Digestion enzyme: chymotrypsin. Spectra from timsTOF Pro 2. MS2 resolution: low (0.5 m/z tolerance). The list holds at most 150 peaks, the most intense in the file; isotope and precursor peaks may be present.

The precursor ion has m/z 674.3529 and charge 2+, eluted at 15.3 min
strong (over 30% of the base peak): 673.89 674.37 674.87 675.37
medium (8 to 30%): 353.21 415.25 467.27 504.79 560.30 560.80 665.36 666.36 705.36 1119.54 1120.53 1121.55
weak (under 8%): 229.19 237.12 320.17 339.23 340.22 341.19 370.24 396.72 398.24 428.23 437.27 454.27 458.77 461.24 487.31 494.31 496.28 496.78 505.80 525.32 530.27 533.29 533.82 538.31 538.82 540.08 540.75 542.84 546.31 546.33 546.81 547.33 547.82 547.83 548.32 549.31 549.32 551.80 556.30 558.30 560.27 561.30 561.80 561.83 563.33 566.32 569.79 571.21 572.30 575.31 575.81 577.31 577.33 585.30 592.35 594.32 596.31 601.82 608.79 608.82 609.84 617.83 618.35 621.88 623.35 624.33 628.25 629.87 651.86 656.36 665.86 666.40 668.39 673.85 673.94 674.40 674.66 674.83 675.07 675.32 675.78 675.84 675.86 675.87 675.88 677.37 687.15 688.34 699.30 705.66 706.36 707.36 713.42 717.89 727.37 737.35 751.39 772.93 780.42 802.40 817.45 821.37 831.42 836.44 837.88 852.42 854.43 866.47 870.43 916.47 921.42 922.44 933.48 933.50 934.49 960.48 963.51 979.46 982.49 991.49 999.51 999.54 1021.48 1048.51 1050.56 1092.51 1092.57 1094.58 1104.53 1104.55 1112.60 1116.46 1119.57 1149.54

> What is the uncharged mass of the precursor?
A neutral mass of 1346.691 Da follows from (m/z − 1.00728) × 2.

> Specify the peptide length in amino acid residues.
It contains 12 residues.

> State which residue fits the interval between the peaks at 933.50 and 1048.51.
The peaks are 115.01 apart, matching aspartate (D) with residue mass 115.03.

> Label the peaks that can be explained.
y2 +PL = 229.19, y8 = 933.50, y8(2+) = 467.27, y9 +D = 1048.51, y10 +T = 1149.54, b4 = 415.25, b6 +PR = 668.39, b8 +AD = 854.43, b9 +H = 991.49, b10 +Q = 1119.54, b10(2+) = 560.30, y3-H2O = 339.23, prec-H2O(2+) = 665.36

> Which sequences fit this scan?
1. VVTDPRADHQPL, 99%

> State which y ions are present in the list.
y2, y8, y9 and y10.

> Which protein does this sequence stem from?
Small ribosomal subunit protein uS2B (RPSA2, A0A8I5KQE6), residues 123 to 134 (other genes whose proteins hold it: 1).

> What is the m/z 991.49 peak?
You are looking at b9 at m/z 991.49, which corresponds to the first 9 residues (VVTDPRADH), charge 1+.

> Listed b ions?
b4, b6, b8, b9 and b10.